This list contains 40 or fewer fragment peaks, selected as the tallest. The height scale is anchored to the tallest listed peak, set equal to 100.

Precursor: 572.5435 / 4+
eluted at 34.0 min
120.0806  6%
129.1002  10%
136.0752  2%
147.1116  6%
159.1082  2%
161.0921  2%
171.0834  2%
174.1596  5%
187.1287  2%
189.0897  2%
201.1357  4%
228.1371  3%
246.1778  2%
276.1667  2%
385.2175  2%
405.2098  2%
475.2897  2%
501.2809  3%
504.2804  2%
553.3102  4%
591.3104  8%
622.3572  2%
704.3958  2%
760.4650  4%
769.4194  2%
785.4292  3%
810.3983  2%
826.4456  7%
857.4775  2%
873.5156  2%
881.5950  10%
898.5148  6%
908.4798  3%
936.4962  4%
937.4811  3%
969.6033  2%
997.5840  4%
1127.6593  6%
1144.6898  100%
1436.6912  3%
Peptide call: VQLNEYTHSHGIGFISVETR
Estimated probability: 0.90
Chemical formula: C101H155N29O32
Precursor error: +2.4 ppm
Share of listed intensity explained: 14%
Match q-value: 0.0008
Measured neutral mass: 2286.145 Da
Assigned peaks: imm. F (120.0806), imm. Y (136.0752), b2 (228.1371), y2 (276.1667), y3 (405.2098), y4 (504.2804), y5 (591.3104), y6 (704.3958), y8 (908.4798), b13 (1436.6912)

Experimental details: Digestion protease: trypsin.